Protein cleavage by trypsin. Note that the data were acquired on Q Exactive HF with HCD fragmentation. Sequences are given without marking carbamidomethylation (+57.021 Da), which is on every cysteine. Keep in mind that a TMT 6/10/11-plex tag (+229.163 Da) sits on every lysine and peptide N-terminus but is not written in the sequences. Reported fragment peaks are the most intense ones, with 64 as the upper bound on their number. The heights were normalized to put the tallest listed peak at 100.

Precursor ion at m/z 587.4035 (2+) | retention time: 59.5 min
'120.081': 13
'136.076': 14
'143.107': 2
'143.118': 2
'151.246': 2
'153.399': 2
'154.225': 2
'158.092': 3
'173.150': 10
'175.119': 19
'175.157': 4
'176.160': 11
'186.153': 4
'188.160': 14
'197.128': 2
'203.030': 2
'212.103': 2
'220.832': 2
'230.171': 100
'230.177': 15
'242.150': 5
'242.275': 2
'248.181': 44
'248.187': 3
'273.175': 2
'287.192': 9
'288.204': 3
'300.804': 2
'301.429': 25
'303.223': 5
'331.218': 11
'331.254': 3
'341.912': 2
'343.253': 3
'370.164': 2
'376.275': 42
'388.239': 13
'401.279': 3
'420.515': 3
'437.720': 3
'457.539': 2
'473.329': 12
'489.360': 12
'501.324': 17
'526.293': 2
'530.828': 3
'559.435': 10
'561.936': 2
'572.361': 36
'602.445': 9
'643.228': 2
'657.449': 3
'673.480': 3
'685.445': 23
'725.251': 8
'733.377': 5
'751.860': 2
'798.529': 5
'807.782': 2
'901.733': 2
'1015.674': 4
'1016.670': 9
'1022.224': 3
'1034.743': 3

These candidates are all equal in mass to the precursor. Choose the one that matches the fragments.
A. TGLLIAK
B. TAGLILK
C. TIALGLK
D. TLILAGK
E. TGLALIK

E, sequence TGLALIK.

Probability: 0.99
Peak annotations: 230.171 (cleaved tag); 242.150 (GLA internal); 303.223 (a1); 331.218 (b1); 376.275 (y1); 388.239 (b2); 473.329 (a3); 489.360 (y2); 501.324 (b3); 572.361 (b4); 602.445 (y3); 657.449 (a5); 673.480 (y4); 685.445 (b5); 798.529 (b6)